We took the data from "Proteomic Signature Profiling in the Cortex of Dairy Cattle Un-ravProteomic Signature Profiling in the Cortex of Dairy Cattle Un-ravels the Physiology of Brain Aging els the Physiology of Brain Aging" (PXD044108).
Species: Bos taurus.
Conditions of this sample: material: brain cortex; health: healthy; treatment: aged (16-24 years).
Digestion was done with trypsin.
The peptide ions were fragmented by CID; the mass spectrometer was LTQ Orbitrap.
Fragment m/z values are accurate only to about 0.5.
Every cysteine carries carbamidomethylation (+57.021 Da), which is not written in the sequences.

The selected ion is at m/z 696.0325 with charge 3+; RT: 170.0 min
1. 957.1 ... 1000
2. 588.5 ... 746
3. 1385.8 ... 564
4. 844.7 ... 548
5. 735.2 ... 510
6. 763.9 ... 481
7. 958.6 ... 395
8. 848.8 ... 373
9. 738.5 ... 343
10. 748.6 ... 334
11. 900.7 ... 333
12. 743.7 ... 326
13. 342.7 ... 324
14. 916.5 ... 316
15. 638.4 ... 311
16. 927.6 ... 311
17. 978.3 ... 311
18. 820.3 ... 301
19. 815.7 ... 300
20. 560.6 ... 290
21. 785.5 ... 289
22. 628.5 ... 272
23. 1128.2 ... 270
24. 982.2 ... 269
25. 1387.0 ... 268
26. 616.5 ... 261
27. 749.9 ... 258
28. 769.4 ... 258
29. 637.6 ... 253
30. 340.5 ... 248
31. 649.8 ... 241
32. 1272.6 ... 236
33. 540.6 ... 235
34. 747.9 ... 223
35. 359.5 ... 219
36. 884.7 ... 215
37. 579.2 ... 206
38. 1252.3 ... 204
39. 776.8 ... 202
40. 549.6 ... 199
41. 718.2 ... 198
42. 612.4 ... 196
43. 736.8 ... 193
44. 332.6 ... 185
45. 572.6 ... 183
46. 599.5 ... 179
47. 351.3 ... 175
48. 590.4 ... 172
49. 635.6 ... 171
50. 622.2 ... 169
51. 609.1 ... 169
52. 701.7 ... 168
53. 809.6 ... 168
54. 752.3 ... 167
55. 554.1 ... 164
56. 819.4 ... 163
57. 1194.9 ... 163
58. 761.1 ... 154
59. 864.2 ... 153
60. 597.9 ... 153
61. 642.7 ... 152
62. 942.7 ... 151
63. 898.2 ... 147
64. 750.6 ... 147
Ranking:
* LAFVGFLGYCSGLIDNAIR - strong
Mass error: +1.9 ppm | Share of listed intensity explained: 20% | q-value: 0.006 | Precursor neutral mass: 2085.076 Da
Fragment assignments: y6^2 = 351.3, y3 = 359.5, y5 = 588.5, b11-H2O^2 = 599.5, b6 = 635.6, b7 = 748.6, b14^2 = 749.9, y17-H2O^2 = 942.7, y9 = 958.6, b12 = 1272.6, b13 = 1385.8